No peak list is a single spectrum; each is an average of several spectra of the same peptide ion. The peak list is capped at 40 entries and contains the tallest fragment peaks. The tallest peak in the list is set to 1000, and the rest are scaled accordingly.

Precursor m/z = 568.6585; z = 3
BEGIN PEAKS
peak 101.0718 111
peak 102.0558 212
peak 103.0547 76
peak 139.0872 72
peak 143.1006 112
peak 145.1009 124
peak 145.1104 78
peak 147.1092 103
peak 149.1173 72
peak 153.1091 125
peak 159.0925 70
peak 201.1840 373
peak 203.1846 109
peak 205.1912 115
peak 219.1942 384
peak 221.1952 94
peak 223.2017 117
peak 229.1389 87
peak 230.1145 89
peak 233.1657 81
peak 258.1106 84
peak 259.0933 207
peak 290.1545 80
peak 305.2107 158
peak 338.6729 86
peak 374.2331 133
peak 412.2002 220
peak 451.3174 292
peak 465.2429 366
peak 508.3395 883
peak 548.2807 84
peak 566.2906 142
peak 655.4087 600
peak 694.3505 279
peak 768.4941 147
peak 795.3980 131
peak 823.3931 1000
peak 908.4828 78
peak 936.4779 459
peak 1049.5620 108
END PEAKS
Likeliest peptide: [iTRAQ8plex]-C[Carbamidomethyl]TQELLFGK[iTRAQ8plex], confident, 99%
Formula: C62[13C]14H126N18[15N]2O21S | Matched intensity: 64%
Fragment ions:
101.0718: imm. Q
102.0558: imm. E
230.1145: internal TQ
258.1106: internal QE
305.2107: intact tag
451.3174: y1
465.2429: b1
508.3395: y2
548.2807: b2-H2O
566.2906: b2
655.4087: y3
694.3505: b3
768.4941: y4
795.3980: a4
823.3931: b4
908.4828: a5
936.4779: b5
1049.5620: b6

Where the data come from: The origin of the sample is Escherichia coli. Fragmentation was done with HCD.